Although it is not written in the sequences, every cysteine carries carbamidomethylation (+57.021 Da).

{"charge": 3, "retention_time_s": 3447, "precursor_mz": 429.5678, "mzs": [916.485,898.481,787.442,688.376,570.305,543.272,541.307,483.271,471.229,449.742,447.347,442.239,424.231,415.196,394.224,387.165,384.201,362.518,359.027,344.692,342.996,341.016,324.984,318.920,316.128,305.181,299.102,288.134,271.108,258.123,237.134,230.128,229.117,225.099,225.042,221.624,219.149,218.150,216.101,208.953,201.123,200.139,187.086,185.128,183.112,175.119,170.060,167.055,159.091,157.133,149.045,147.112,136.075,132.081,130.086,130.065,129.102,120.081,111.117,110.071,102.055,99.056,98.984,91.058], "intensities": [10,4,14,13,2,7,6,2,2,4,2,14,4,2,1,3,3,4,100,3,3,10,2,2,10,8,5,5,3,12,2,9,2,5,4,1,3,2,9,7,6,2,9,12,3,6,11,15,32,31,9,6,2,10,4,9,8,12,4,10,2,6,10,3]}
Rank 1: LAWEVFVHSAK
Probability correct: 0.99
Chemical formula: C62H91N15O15 | Theoretical neutral mass: 1285.6819 Da | Precursor error: -0.3 ppm | Explained intensity: 43% | Bond coverage: 9 of 10 | Precursor neutral mass: 1285.682 Da
Ion assignments:
ion	m/z
imm E	102.055
imm H	110.071
imm F	120.081
y1-18	129.102
y1-17	130.086
y1	147.112
a2	157.133
imm W	159.091
b2	185.128
y2-18	200.139
y2-17	201.123
y2	218.150
y4^2	221.624
y3	305.181
y6^2	344.692
internal FVH	384.201
internal AWE	387.165
y7^2	394.224
internal WEV	415.196
y4-18	424.231
y4	442.239
y8-18^2	449.742
internal VFVH	483.271
y5	541.307
y9-17^2	543.272
y6	688.376
y7	787.442
y8-18	898.481
y8	916.485

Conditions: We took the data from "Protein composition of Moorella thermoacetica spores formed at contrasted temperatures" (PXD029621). The sample is from Moorella thermoacetica ATCC 39073. Experimental condition: strain: ATCC 39073; material: spores; treatment: sporulation at 55 °C; medium: meat liver agar; extract: total spore protein extract. The digestion used trypsin. Fragmentation was carried out by HCD, with Exactive Plus as the instrument.